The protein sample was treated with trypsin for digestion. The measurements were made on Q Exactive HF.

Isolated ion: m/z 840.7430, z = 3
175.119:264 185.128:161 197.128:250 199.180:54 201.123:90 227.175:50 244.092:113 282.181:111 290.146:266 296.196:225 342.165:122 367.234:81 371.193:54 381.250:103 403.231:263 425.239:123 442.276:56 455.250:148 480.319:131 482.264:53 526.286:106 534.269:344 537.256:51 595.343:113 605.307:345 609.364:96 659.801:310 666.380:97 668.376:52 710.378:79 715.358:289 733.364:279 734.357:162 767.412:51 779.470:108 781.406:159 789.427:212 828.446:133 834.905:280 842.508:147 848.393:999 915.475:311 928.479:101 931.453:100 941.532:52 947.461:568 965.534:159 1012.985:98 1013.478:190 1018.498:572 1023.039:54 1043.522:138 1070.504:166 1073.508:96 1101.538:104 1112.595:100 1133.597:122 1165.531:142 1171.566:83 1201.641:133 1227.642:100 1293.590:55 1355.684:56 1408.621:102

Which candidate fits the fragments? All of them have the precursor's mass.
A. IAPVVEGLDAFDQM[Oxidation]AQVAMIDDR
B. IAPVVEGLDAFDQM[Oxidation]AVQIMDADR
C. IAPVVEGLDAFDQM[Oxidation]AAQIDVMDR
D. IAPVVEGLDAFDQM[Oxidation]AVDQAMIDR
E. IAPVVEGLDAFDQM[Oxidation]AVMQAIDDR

Answer: D

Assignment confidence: firm, 99%
Explained peaks: y1 at 175.119 | b2 at 185.128 | PV internal at 197.128 | DQ internal at 244.092 | b3 at 282.181 | y2 at 290.146 | PVV internal at 296.196 | APVV internal at 367.234 | b4 at 381.250 | y3 at 403.231 | PVVE internal at 425.239 | b5 at 480.319 | PVVEG internal at 482.264 | y4 at 534.269 | PVVEGL internal at 595.343 | y5 at 605.307 | b6 at 609.364 | b7 at 666.380 | y6-H2O at 715.358 | y6 at 733.364 | b8 at 779.470 | y7 at 848.393 | y8 at 947.461 | b10 at 965.534 | y9 at 1018.498 | y10-CH4SO at 1101.538 | b11 at 1112.595 | y10 at 1165.531 | y11 at 1293.590 | b13 at 1355.684 | y12 at 1408.621